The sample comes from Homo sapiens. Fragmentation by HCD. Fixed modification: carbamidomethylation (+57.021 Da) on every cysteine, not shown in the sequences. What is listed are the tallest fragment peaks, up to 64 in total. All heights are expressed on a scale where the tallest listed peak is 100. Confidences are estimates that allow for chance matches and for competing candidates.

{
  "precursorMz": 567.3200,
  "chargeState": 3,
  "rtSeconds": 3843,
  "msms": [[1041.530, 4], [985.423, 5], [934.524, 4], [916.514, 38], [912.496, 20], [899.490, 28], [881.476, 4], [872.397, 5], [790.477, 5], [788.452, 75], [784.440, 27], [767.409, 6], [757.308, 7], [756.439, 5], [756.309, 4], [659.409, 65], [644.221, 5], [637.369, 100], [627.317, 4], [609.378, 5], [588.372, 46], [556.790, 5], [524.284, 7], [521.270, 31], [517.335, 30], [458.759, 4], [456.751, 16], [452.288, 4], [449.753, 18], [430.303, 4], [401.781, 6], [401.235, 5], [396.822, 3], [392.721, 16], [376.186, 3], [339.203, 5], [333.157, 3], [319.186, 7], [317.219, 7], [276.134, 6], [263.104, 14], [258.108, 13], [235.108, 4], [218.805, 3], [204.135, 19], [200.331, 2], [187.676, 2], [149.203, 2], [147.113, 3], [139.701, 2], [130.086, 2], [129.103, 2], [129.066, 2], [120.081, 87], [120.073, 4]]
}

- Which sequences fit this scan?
    IPAAVNAFQEAASLLGK (prob. 0.99)

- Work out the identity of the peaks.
  y1 at 147.113, y2 at 204.135, y3 at 317.219, y4 at 430.303, y5 at 517.335, y6 at 588.372, y7 at 659.409, y8 at 788.452, y9 at 916.514, y9++ at 458.759, b5 at 452.288, b7 at 637.369, b8 at 784.440, b9 at 912.496, b10 at 1041.530, y1-H2O at 129.103, y1-NH3 at 130.086, y9-NH3 at 899.490, y9-H2O++ at 449.753, b8-NH3 at 767.409, a8 at 756.439, internal-QE at 258.108, internal-FQ at 276.134, internal-NAF at 333.157, internal-PAAV at 339.203, internal-PAAVNA at 524.284, F immonium at 120.081

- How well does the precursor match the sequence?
  By calculation the m/z is 567.3174, which means an error of +4.5 ppm.

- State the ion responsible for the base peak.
  The identity of the m/z 637.369 peak is b7: the first 7 residues (IPAAVNA), charge 1+.